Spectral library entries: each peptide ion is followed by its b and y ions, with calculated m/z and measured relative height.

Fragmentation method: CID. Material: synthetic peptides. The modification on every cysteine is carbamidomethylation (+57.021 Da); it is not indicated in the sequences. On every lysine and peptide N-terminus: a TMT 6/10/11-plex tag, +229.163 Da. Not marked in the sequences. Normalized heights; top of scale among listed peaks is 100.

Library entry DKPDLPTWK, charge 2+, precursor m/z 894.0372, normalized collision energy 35
    345.197   5 (b1)
    376.276   14 (y1)
    457.771   4 (b4^2)
    562.355   9 (y2)
    613.363   2 (b7^2)
    663.403   3 (y3)
    702.455   16 (b2)
    721.942   100 (y8^2)
    760.456   22 (y4)
    873.540   68 (y5)
    914.535   65 (b4)
    988.567   4 (y6)
    1027.619   12 (b5)
    1085.619   21 (y7)
    1225.719   2 (b7)
    1411.799   5 (b8)
    1442.877   6 (y8)

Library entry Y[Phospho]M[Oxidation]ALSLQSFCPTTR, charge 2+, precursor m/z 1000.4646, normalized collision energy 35
    377.214   10 (y3)
    473.200   32 (b1)
    474.267   90 (y4)
    555.274   6 (y9^2)
    598.790   5 (y10^2)
    620.235   11 (b2)
    634.298   65 (y5)
    655.332   2 (y11^2)
    690.851   6 (y12^2)
    691.272   26 (b3)
    764.368   6 (y13^2)
    781.366   40 (y6)
    804.356   71 (b4)
    868.398   100 (y7)
    891.388   25 (b5)
    1004.473   2 (b6)
    1109.541   52 (y9)
    1132.531   44 (b7)
    1196.573   90 (y10)
    1219.563   6 (b8)
    1309.657   31 (y11)
    1366.632   10 (b9)
    1380.694   19 (y12)
    1526.662   50 (b10)
    1527.729   28 (y13)
    1623.715   10 (b11)
    1724.763   3 (b12)
    1825.810   4 (b13)

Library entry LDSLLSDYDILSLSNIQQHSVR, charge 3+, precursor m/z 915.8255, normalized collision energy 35
    274.187   3 (y2)
    343.254   6 (b1)
    361.219   13 (y3)
    434.243   3 (y7^2)
    458.281   14 (b2)
    491.265   6 (y8^2)
    498.278   32 (y4)
    534.781   13 (y9^2)
    545.313   7 (b3)
    591.323   7 (y10^2)
    626.337   56 (y5)
    634.839   19 (y11^2)
    658.397   30 (b4)
    691.381   10 (y12^2)
    747.923   14 (y13^2)
    754.395   55 (y6)
    771.481   56 (b5)
    805.436   3 (y14^2)
    858.513   14 (b6)
    867.480   19 (y7)
    886.968   22 (y15^2)
    973.540   42 (b7)
    981.522   32 (y8)
    987.998   4 (y17^2)
    1044.540   2 (y18^2)
    1068.554   66 (y9)
    1101.082   1 (y19^2)
    1136.604   18 (b8)
    1144.598   20 (y20^2)
    1181.639   25 (y10)
    1193.129   28 (b19^2)
    1202.111   15 (y21^2)
    1236.645   19 (b20^2)
    1251.631   100 (b9)
    1268.671   43 (y11)
    1286.179   15 (b21^2)
    1364.715   29 (b10)
    1381.755   17 (y12)
    1477.799   20 (b11)
    1494.839   2 (y13)
    1564.831   6 (b12)
    1609.866   2 (y14)
    1677.915   3 (b13)
    1764.947   2 (b14)
    1992.074   2 (b16)

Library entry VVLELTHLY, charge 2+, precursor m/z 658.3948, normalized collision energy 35
    295.165   2 (y2)
    329.239   2 (b1)
    428.307   2 (b2)
    432.224   5 (y3)
    511.316   100 (b7^2)
    533.272   2 (y4)
    541.391   2 (b3)
    567.858   83 (b8^2)
    646.356   3 (y5)
    670.434   9 (b4)
    783.518   9 (b5)
    884.565   36 (b6)
    987.551   1 (y8)
    1021.624   3 (b7)

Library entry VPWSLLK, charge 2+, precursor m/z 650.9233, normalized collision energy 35
    329.239   29 (b1)
    376.276   7 (y1)
    486.808   4 (y6^2)
    489.360   7 (y2)
    602.444   4 (y3)
    612.371   1 (b3)
    689.476   9 (y4)
    699.403   2 (b4)
    812.487   3 (b5)
    875.555   3 (y5)
    925.571   3 (b6)
    972.608   100 (y6)

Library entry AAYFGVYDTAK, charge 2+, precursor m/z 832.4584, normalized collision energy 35
    301.207   14 (b1)
    372.244   28 (b2)
    376.276   41 (y1)
    447.313   35 (y2)
    535.308   43 (b3)
    548.361   100 (y3)
    646.840   3 (y9^2)
    663.387   17 (y4)
    682.376   33 (b4)
    739.398   45 (b5)
    826.451   3 (y5)
    838.466   20 (b6)
    925.519   12 (y6)
    982.541   53 (y7)
    1001.529   15 (b7)
    1116.556   78 (b8)
    1129.609   40 (y8)
    1217.604   10 (b9)
    1288.641   12 (b10)
    1292.672   20 (y9)
    1363.710   17 (y10)

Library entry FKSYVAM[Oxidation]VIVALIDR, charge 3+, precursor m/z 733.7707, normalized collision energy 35
    492.800   50 (b4^2)
    542.334   100 (b5^2)
    577.852   75 (b6^2)
    587.351   50 (y5)
    651.370   75 (b7^2)
    686.420   75 (y6)
    700.904   100 (b8^2)
    757.446   50 (b9^2)
    799.504   75 (y7)
    806.980   50 (b10^2)
    842.499   75 (b11^2)
    898.572   50 (y8)
    1013.097   75 (b14^2)